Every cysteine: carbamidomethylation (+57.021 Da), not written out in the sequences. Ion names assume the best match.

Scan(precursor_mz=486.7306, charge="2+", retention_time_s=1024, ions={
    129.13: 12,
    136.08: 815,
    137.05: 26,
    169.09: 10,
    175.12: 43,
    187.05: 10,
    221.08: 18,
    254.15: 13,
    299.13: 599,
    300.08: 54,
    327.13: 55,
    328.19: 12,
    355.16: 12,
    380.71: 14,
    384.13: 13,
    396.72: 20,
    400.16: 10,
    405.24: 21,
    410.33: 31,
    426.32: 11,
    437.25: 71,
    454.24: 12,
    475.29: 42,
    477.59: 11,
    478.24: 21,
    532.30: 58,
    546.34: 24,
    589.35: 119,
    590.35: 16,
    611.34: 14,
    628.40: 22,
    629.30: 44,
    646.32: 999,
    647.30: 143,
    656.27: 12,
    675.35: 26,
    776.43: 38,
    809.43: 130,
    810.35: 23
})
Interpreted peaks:
175.12,y1 +R
475.29,y5
532.30,y6 +G
589.35,y7 +G
646.32,y8 +G
809.43,y9 +Y
405.24,y9++
327.13,b2 +YY
628.40,y8-H2O
629.30,y8-NH3
299.13,a2
590.35,y7 13C
647.30,y8 13C
810.35,y9 13C
Likeliest peptide: YYGGGGGSVR - 99%
Calculated monoisotopic mass: 971.4461 Da | Backbone bonds with an ion: 6 of 9 | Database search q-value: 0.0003 | Measured neutral mass: 971.447 Da | Residues whose order the peaks leave open: G6-V9

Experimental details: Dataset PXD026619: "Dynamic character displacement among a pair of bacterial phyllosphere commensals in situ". Species in the dataset: Rhizobium sp. Leaf68 and Sphingomonas sp. Leaf257. The enzyme used for digestion was trypsin. Instrument: Orbitrap Fusion, HCD. Low-resolution MS/MS; allow 0.5 m/z on fragment masses.